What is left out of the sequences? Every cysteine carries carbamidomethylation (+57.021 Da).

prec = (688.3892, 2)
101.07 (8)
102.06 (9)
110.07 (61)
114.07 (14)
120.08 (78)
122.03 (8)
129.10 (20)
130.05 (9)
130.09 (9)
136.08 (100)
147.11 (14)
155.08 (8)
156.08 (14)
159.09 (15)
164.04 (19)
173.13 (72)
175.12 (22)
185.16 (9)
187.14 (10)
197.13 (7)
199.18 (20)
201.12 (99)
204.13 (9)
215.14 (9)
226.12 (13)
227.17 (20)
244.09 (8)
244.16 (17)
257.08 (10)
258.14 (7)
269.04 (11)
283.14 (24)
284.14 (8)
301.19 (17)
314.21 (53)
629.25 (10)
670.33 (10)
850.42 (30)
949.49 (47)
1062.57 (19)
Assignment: SLLIVYPWTQR
Confidence in the match: high
Modifications: none
Calculated mass: 1374.7660 Da
Error: -1.5 ppm
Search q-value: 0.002
Termini: one end was not made by the enzyme
Order taken from the database: S1-L2, Y6-Q10
Fragment annotation: {"101.07": "immonium Q", "136.08": "immonium Y", "159.09": "immonium W", "173.13": "a2", "175.12": "y1", "199.18": "int(LL-CO)", "201.12": "b2", "227.17": "int(LL)", "284.14": "int(PW)", "314.21": "b3", "670.33": "y5-NH3", "850.42": "y6", "949.49": "y7", "1062.57": "y8"}

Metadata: Species sampled: Rattus norvegicus. Recorded for this sample: method: nanoLC-MS/MS, data-dependent acquisition, label-free. The proteins had been digested by trypsin.